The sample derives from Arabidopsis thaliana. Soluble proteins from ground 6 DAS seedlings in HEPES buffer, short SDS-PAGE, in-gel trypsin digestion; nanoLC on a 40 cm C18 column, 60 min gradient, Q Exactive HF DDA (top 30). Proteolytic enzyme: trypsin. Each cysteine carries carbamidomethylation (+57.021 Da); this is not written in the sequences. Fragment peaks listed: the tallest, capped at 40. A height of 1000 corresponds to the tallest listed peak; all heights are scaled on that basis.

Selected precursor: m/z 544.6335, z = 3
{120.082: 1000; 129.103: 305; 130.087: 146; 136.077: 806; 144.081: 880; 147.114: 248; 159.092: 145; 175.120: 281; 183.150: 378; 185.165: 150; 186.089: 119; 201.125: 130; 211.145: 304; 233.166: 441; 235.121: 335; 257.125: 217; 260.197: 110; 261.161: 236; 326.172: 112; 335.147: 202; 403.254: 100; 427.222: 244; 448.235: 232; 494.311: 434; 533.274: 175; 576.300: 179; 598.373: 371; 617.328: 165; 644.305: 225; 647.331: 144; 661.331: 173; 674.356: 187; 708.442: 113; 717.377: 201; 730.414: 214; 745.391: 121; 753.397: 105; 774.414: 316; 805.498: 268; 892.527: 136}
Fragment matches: 120.08 (imm. F) | 129.10 (y1-H2O) | 130.09 (y1-NH3) | 147.11 (y1) | 257.13 (b2) | 533.27 (y5) | 644.31 (y6-NH3) | 661.33 (y6) | 745.39 (b6) | 774.41 (y7)
Possible identities:
1) QQIVEFILQNSGQK - strong
Elemental formula: C72H118N20O23
Theoretical neutral mass: 1630.8679 Da
Precursor mass error: +6.6 ppm
Explained intensity: 27%
Bond coverage: 6 of 13
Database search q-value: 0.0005
Neutral mass: 1630.879 Da
Order not fixed by the main ion series: I3-F6, N10-Q13